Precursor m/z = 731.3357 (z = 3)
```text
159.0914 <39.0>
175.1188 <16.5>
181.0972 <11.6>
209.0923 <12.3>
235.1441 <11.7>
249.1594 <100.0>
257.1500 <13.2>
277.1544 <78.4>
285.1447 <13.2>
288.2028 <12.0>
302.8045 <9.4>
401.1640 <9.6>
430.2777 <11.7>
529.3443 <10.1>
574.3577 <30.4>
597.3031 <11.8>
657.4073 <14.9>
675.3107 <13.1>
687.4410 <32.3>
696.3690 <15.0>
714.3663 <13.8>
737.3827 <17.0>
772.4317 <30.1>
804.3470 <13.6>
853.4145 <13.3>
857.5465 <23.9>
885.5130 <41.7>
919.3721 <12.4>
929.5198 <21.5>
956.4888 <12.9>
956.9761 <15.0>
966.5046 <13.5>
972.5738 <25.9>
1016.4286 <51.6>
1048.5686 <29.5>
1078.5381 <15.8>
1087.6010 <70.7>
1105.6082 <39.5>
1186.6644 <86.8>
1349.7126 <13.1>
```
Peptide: (+42.01)-SPFLQVFNNSPDESSYYR, 35%
Observed mass: 2190.985 Da
Assignments:
175.1188 y1
675.3107 y5
804.3470 y6
919.3721 y7
1016.4286 y8
209.0923 b2-H2O
597.3031 b5-H2O
696.3690 b6-H2O

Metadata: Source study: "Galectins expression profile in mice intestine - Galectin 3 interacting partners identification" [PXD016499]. The sample material stems from Mus musculus. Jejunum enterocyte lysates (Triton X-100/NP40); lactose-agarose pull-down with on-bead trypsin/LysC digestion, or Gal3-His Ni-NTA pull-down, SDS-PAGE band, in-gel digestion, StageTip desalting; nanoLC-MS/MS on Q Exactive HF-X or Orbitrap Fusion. Sample conditions: strain: C57BL/6; material: jejunum enterocytes. The sample was digested using trypsin. Note that fragmentation was by HCD.